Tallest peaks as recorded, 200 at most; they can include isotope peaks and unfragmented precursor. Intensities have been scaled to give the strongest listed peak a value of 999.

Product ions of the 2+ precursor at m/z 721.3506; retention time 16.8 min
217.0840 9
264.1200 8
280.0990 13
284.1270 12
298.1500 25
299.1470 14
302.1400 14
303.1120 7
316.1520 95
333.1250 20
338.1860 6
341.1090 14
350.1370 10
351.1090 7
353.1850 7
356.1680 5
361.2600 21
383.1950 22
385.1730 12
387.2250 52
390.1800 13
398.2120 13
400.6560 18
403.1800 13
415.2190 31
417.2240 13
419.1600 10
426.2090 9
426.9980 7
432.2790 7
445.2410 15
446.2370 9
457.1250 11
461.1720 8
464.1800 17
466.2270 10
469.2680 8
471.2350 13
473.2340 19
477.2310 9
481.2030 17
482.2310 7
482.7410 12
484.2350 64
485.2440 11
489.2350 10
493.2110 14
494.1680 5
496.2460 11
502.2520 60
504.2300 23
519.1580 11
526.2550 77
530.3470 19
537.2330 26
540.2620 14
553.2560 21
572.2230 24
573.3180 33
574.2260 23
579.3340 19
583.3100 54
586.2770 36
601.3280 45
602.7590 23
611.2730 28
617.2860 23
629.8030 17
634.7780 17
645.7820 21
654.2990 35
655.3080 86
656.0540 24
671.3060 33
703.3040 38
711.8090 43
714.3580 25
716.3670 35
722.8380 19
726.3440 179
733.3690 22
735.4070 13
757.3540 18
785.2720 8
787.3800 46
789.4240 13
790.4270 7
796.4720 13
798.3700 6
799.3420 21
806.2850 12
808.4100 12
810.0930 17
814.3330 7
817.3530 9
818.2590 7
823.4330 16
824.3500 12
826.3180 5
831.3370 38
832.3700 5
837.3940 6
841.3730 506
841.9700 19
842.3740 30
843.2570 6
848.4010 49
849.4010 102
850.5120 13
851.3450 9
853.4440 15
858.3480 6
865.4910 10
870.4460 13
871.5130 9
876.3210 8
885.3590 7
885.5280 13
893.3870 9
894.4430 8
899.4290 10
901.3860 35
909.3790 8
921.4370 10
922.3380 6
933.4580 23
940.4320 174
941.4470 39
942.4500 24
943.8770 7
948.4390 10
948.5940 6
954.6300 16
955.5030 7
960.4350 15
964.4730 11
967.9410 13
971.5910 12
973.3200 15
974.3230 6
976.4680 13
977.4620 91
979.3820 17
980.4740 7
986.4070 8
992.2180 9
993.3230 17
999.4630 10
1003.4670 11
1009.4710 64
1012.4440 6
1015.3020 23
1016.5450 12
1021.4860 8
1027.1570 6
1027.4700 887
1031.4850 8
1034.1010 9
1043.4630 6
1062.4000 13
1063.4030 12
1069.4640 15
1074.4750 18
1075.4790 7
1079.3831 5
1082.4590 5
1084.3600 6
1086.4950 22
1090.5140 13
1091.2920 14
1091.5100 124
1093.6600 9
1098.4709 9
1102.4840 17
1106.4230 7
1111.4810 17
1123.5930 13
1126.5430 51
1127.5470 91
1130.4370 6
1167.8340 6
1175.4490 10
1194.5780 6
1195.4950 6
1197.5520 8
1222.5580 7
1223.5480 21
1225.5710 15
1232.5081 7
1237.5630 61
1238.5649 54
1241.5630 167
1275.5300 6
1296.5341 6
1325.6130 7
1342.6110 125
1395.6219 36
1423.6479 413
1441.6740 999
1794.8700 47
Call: VTDVSVDAESTYR (prob. 99%)
Formula: C60H96N16O25 | Monoisotopic mass: 1440.6733 Da | Precursor error: +9.3 ppm | Share of listed intensity explained: 54% | Cleavages seen: 11 of 12 | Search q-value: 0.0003 | Precursor neutral mass: 1440.687 Da | Stretches of unproven order: Y12-R13
Ion assignments: 338.1860 y2+, 526.2550 y4+, 655.3080 y5+, 726.3440 y6+, 841.3730 y7+, 940.4320 y8+, 1027.4700 y9+, 1126.5430 y10+, 1241.5630 y11+, 1342.6110 y12+, 316.1520 b3+, 415.2190 b4+, 502.2520 b5+, 601.3280 b6+, 787.3800 b8+, 1003.4670 b10+, 824.3500 y7-NH3+, 1009.4710 y9-H2O+, 1223.5480 y11-H2O+, 1325.6130 y12-NH3+, 484.2350 b5-H2O+, 583.3100 b6-H2O+, 1086.4950 b11-H2O+, 387.2250 a4+, 1441.6740 p+, 217.0840 internal TD, 403.1800 internal TDVS, 842.3740 y7+ iso1
Likely also present: DSFNQDDDAALTK, charge 2, m/z 720.32; its peaks: 350.1370 b3+, 432.2790 y4+, 464.1800 b4+, 733.3690 y7+, 848.4010 y8+

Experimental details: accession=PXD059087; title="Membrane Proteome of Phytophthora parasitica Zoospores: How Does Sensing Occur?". The sample derives from Phytophthora nicotianae. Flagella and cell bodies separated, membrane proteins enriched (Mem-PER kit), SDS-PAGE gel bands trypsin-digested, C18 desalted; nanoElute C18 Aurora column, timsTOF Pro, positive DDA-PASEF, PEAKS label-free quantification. Sample conditions: material: zoospore cell body membrane fraction; time: zoospore stage; medium: V8 liquid medium, then 2% water agar for 7 days, zoospores released in water; extract: membrane-enriched (Mem-PER), SDS-PAGE gel band in-gel tryptic digest. Proteins were cut into peptides with trypsin. Recorded on timsTOF Pro.